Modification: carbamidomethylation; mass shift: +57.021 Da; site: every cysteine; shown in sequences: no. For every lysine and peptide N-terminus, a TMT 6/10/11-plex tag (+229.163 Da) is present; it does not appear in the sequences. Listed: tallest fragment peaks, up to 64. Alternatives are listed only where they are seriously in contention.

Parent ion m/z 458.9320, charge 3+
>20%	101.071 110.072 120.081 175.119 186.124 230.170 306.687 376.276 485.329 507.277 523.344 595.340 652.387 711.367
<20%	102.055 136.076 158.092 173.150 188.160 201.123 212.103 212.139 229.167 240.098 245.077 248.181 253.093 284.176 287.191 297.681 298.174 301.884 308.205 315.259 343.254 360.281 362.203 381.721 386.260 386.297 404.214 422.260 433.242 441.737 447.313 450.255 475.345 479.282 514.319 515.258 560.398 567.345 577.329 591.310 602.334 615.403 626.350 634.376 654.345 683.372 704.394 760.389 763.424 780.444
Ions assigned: 376.276: y1, 523.344: y2, 652.387: y3, 780.444: y4, 343.254: b1, 595.340: b3, 298.174: b3++, 362.203: b4++, 634.376: y3-H2O, 763.424: y4-NH3, 381.721: y4-H2O++, 450.255: y5-H2O++, 577.329: b3-H2O, 315.259: a1, 567.345: a3, 253.093: int(N[Deamidated]H), 101.071: imm Q, 102.055: imm E, 110.072: imm H, 120.081: imm F, 230.170: cleaved tag
Plausible peptides:
1. LN[Deamidated]HQEFK (98%)
Mods: deamidation on N2
Mass error: +2.4 ppm
Intensity explained: 56%
Cleavages seen: 5 of 6
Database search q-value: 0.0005
Protein: Spectrin alpha chain, non-erythrocytic 1 (Sptan1, P16546)
Position in protein: 2343-2349
Organism: Mus musculus

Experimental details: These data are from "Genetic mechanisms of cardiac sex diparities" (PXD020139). Organism(s): Mus musculus. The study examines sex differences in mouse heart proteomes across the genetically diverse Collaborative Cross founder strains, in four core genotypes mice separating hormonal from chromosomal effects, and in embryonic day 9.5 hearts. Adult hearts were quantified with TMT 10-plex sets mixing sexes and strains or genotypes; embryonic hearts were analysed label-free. Recorded for this sample: material: heart; mixed conditions: sexes and strains or genotypes in one TMT set; fraction: 3. Digest: trypsin. Measured on Q Exactive HF (HCD).